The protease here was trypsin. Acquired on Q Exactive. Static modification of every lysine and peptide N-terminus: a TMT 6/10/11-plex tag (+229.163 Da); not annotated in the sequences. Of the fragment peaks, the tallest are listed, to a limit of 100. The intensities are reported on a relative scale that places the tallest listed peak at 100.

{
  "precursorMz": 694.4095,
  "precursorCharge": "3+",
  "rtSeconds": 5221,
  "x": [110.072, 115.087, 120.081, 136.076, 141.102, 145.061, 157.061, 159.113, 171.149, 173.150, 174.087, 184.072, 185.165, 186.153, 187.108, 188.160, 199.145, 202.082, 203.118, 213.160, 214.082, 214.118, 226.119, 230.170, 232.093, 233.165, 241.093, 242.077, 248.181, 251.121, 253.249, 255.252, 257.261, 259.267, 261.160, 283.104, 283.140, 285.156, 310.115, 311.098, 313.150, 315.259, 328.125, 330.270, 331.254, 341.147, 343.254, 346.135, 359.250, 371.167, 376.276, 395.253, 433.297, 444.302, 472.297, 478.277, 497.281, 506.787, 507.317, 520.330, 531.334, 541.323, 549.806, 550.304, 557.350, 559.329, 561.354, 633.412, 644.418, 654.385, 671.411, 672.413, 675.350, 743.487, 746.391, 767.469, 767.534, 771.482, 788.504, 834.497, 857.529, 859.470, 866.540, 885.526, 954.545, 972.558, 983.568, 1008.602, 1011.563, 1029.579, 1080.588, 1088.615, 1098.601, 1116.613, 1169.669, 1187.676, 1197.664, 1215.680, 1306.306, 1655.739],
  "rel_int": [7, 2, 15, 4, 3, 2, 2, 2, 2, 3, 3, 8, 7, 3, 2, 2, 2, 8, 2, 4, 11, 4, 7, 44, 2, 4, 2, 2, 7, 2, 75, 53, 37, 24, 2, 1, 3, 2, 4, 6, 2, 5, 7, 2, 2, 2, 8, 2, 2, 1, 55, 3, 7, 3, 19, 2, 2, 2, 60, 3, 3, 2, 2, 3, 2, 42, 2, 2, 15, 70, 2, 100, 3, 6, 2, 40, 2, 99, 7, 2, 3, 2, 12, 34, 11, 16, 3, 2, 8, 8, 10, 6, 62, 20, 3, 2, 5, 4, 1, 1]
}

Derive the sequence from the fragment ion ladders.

Charge 3+ and m/z 694.4095 put the neutral mass of the precursor at 2080.207 Da.

Reading the y ions from the C-terminus, with water plus a proton (19.018) as the start:
y1 376.276: +357.258 = K(+229.16)
y2 507.317: +131.041 = M
y3 654.385: +147.068 = F
y4 767.469: +113.084 = L/I
y5 866.540: +99.071 = V
Difference between MH+ and the last y ion: 1214.67 = a gap (residues unknown)

The b series is read from the N-terminus and starts from a proton (1.007):
b1 343.254: +342.247 = L/I with the terminal +229.16
b2 472.297: +129.043 = E
b3 559.329: +87.032 = S
b4 672.413: +113.084 = L/I
b5 771.482: +99.069 = V
b6 885.526: +114.044 = N
b7 972.558: +87.032 = S
b8 1029.579: +57.021 = G
b9 1116.613: +87.034 = S
b10 1215.680: +99.067 = V

Match: LESLVNSGSVVLFMK, calculated mass 2080.201 Da. Caveat: nothing in these steps tells L from I.

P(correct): 99%
Fragment matches: b4 (672.413), b5 (771.482), y3 (654.385), b9-18 (1098.601), y2 (507.317), y1 (376.276), whole tag (230.170), b3 (559.329), y4 (767.469), b6 (885.526), b9 (1116.613), b2 (472.297), b7 (972.558), imm(F) (120.081), a4 (644.418), y5 (866.540), internal SGS-18 (214.082), b7-18 (954.545), internal NS (202.082), b8-18 (1011.563), b8 (1029.579), internal NS-18 (184.072), b1 (343.254), internal LV-28 (185.165), a9 (1088.615), a5 (743.487), a1 (315.259), b10-18 (1197.664), internal LV (213.160), internal LF-28 (233.165), b10 (1215.680), internal VN (214.118), a3 (531.334), a2 (444.302), internal NS-28 (174.087), a6 (857.529), internal VV (199.145), b3-18 (541.323), internal SV-28 (159.113), internal LF (261.160), internal SV (187.108), internal NSGS (346.135), internal SG (145.061), internal VV-28 (171.149), y1-17 (359.250), internal SGS (232.093)